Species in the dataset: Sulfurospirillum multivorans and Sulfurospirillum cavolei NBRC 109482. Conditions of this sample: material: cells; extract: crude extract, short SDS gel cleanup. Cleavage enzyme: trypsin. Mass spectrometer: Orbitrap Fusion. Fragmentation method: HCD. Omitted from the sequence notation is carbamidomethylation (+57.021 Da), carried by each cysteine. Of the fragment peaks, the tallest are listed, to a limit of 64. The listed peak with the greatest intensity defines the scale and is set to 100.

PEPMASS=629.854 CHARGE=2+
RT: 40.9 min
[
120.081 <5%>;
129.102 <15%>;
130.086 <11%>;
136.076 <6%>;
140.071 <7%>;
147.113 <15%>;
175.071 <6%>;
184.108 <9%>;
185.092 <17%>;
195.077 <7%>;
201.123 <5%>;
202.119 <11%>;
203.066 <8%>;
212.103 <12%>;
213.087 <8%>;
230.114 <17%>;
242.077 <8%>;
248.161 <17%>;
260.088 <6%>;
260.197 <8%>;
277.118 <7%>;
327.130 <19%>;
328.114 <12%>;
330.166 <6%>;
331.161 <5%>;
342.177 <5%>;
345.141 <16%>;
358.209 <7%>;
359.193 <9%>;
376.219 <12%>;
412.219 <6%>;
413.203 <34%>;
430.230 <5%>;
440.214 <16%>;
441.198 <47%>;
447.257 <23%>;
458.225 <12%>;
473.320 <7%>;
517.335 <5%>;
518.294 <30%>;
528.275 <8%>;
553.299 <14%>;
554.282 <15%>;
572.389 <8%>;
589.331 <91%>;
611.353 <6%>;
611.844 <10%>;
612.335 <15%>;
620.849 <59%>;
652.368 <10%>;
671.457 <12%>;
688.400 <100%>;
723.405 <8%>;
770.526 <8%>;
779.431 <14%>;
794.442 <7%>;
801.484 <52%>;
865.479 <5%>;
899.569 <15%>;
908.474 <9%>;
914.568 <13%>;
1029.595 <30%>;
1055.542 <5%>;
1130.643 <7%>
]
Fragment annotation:
| m/z | ion |
|---|---|
| 147.113 | y1+ |
| 248.161 | y2+ |
| 376.219 | y3+ |
| 447.257 | y4+ |
| 518.294 | y5+ |
| 589.331 | y6+ |
| 688.400 | y7+ |
| 801.484 | y8+ |
| 914.568 | y9+ |
| 1029.595 | y10+ |
| 1130.643 | y11+ |
| 230.114 | b2+ |
| 345.141 | b3+ |
| 458.225 | b4+ |
| 129.102 | y1-H2O+ |
| 130.086 | y1-NH3+ |
| 358.209 | y3-H2O+ |
| 359.193 | y3-NH3+ |
| 430.230 | y4-NH3+ |
| 212.103 | b2-H2O+ |
| 213.087 | b2-NH3+ |
| 327.130 | b3-H2O+ |
| 328.114 | b3-NH3+ |
| 440.214 | b4-H2O+ |
| 441.198 | b4-NH3+ |
| 553.299 | b5-H2O+ |
| 554.282 | b5-NH3+ |
| 652.368 | b6-H2O+ |
| 723.405 | b7-H2O+ |
| 794.442 | b8-H2O+ |
| 865.479 | b9-H2O+ |
| 202.119 | a2+ |
| 620.849 | p-H2O++ |
| 330.166 | internal TDL |
| 342.177 | internal AAAQ |
What it could be:
- QTDLLVAAAQTK (99%)
Mods: none | Elemental formula: C54H95N15O19 | Intensity explained: 73% | Bonds covered: 11 of 11 | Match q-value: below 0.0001 | Organism: Sulfurospirillum multivorans | Measured neutral mass: 1257.693 Da
Likely interfering peptide: SDFEFDKELK/2 at m/z 629.30, with b2+ 203.066, y2+ 260.197, y4+ 517.335, y6+ 779.431, y7+ 908.474, y8+ 1055.542